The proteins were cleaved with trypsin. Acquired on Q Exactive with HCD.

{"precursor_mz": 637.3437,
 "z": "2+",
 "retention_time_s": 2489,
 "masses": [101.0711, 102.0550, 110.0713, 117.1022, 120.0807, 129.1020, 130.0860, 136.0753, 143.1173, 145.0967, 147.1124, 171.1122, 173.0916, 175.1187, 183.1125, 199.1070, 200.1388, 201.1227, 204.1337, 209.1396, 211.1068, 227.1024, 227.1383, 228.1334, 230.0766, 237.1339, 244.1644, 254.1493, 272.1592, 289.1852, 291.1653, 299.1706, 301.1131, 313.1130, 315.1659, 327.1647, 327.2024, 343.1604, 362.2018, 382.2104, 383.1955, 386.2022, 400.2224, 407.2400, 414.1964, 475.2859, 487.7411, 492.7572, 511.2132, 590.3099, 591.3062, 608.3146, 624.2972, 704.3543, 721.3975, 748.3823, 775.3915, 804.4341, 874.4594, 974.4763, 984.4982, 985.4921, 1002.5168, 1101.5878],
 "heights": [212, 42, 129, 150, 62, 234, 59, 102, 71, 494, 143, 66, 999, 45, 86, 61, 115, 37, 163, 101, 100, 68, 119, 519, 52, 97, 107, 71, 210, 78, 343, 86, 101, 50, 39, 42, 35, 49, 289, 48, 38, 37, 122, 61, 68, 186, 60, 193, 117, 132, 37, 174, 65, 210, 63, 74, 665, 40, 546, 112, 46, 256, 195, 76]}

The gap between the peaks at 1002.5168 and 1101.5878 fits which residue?
Gap: 99.0710 | Match: valine (V) | Residue mass: 99.0684

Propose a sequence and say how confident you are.
#1 TAVQVANDLASGK (prob. 99%)

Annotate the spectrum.
y1 at 147.1124, y2 at 204.1337, y3 at 291.1653, y4 at 362.2018, y5 at 475.2859, y6 at 590.3099, y7 at 704.3543, y8 at 775.3915, y9 at 874.4594, y10 at 1002.5168, y11 at 1101.5878, b2 at 173.0916, b3 at 272.1592, y1-H2O at 129.1020, y1-NH3 at 130.0860, y10-H2O at 984.4982, y10-NH3 at 985.4921, y10-H2O 2+ at 492.7572, b3-H2O at 254.1493, b4-H2O at 382.2104, b4-NH3 at 383.1955, a2 at 145.0967, a3 at 244.1644, AV-CO internal at 143.1173, AV internal at 171.1122, VQ-CO internal at 200.1388, VQ internal at 228.1334, ND internal at 230.0766, AVQ internal at 299.1706, AND internal at 301.1131, VQV internal at 327.2024, NDL internal at 343.1604, ANDL internal at 414.1964, immonium Q at 101.0711

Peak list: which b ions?
b2 and b3.

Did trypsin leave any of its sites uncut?
None.

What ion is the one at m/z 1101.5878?
m/z 1101.5878 is assigned as y11, that is, the last 11 residues (VQVANDLASGK), charge 1+.